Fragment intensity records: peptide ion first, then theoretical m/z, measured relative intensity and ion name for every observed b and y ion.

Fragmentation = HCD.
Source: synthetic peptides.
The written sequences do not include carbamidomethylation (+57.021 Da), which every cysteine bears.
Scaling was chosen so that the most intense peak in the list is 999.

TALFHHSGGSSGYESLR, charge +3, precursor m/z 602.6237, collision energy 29
173.0921	589	b2
175.1190	100	y1
286.1761	160	b3
288.2030	20	y2
334.1741	60	y5 2+
354.1848	20	b6 2+
362.6848	10	y6 2+
375.2350	190	y3
397.7008	40	b7 2+
406.2009	30	y7 2+
426.2116	40	b8 2+
433.2445	10	b4
454.7223	90	b9 2+
498.2383	120	b10 2+
504.2776	360	y4
541.7543	50	b11 2+
550.2543	20	y11 2+
570.2651	90	b12 2+
618.7838	330	y12 2+
651.7968	30	b13 2+
667.3409	170	y5
687.3133	430	y13 2+
707.3624	60	b6
716.3180	30	b14 2+
724.3624	420	y6
759.8340	20	b15 2+
760.8475	569	y14 2+
794.3944	30	b7
811.3945	240	y7
817.3895	999	y15 2+
852.9081	180	y16 2+
898.4265	80	y8
908.4373	30	b9
955.4479	100	y9
995.4694	30	b10
1012.4694	170	y10
1082.5013	10	b11
1099.5015	250	y11
1139.5228	30	b12
1236.5603	170	y12

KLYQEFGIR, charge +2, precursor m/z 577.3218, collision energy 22
175.1190	140	y1
242.1863	280	b2
288.2030	20	y2
345.2245	60	y3
375.2007	10	y6 2+
405.2496	130	b3
456.7323	50	y7 2+
492.2929	180	y4
513.2744	60	y8 2+
533.3082	20	b4
621.3355	210	y5
662.3508	110	b5
749.3940	250	y6
809.4192	40	b6
866.4407	20	b7
912.4574	999	y7
979.5247	100	b8
1025.5415	659	y8

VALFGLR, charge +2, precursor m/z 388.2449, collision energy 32
171.1128	410	b2
175.1190	549	y1
345.2245	430	y3
492.2929	969	y4
605.3770	999	y5
676.4141	799	y6

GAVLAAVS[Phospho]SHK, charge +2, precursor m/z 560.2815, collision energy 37
129.0659	90	b2
147.1128	50	y1
228.1343	999	b3
284.1717	200	y2
341.2183	90	b4
354.6574	10	y6 2+
371.2037	130	y3
390.1760	20	y7 2+
412.2554	60	b5
446.7180	20	y8 2+
483.2926	20	b6
538.2021	50	y4
637.2705	10	y5
708.3076	130	y6
779.3447	190	y7
892.4288	80	y8

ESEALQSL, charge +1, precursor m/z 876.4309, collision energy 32
132.1019	261	y1
217.0819	726	b2
219.1339	102	y2
346.1245	250	b3
347.1925	340	y3
417.1616	999	b4
530.2457	477	b5
658.3043	182	b6

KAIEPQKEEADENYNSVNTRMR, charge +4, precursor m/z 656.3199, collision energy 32
175.1190	999	y1
442.2660	400	b4
570.7826	200	y9 2+
627.8040	400	y10 2+
667.3774	200	b6
692.3253	799	y11 2+
727.6711	999	y18 3+
749.8388	599	y12 2+
785.3574	799	y13 2+
832.0591	400	y21 3+
849.8787	799	y14 2+
914.4000	799	y15 2+
978.4474	400	y16 2+
1091.0031	400	y18 2+

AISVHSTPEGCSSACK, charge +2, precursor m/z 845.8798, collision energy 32
147.1128	90	y1
185.1284	160	b2
272.1605	210	b3
307.1435	290	y2
378.1806	130	y3
465.2126	80	y4
508.2878	240	b5
552.2446	110	y5
595.3198	140	b6
660.7690	430	y12 2+
696.3675	100	b7
710.3032	50	y13 2+
712.2753	60	y6
753.8192	170	y14 2+
769.2968	260	y7
810.3613	30	y15 2+
898.3394	40	y8
922.4629	50	b9
979.4843	50	b10
995.3921	999	y9
1096.4398	340	y10
1183.4718	699	y11
1320.5308	360	y12
1384.6162	60	b14
1419.5991	30	y13
1506.6311	50	y14

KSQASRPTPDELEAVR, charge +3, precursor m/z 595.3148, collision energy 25
175.1190	50	y1
216.1343	30	b2
329.6852	20	b6 2+
345.2245	30	y3
428.7354	30	b8 2+
464.7404	40	y8 2+
474.2671	30	y4
534.7753	80	b10 2+
563.7906	20	y10 2+
587.3511	30	y5
599.2966	20	b11 2+
685.3572	60	y12 2+
716.3937	70	y6
720.3599	30	b13 2+
720.8757	160	y13 2+
755.8784	30	b14 2+
784.9050	280	y14 2+
805.4127	20	b15 2+
828.4210	999	y15 2+
928.4734	30	y8
1126.5739	20	y10

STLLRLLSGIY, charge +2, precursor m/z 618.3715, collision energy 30
182.0812	709	y1
189.0870	90	b2
295.1652	80	y2
302.1711	30	b3
352.1867	10	y3
399.2658	10	b7 2+
415.2551	10	b4
439.2187	30	y4
471.2926	70	b9 2+
571.3562	80	b5
684.4403	60	b6
797.5244	310	b7
821.4880	80	y7
884.5564	150	b8
934.5720	80	y8
941.5778	999	b9
1047.6561	90	y9
1054.6619	599	b10

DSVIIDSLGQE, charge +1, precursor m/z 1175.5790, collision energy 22
276.1190	79	y2
302.1347	210	b3
333.1405	197	y3
415.2187	749	b4
446.2245	105	y4
528.3028	565	b5
533.2566	526	y5
643.3297	342	b6
648.2835	670	y6
730.3618	999	b7
761.3676	683	y7
843.4458	946	b8
874.4517	237	y8
900.4673	736	b9
973.5201	53	y9
1028.5259	920	b10

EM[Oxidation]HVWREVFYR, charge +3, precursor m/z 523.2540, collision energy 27
175.1190	40	y1
277.0853	50	b2
338.1823	20	y2
350.1496	30	b5 2+
414.1442	40	b3
428.2001	20	b6 2+
435.2350	140	y6 2+
485.2507	120	y3
492.7214	30	b7 2+
513.2126	40	b4
528.2747	919	y7 2+
542.2557	30	b8 2+
577.8089	599	y8 2+
584.3191	50	y4
646.3384	999	y9 2+
713.3617	60	y5
719.8561	20	y10 2+

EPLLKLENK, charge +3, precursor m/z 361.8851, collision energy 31
147.1128	180	y1
252.1448	10	y4 2+
261.1557	559	y2
316.1923	310	y5 2+
372.7343	280	y6 2+
390.1983	230	y3
429.2764	150	y7 2+
503.2824	999	y4
631.3774	649	y5
744.4614	210	y6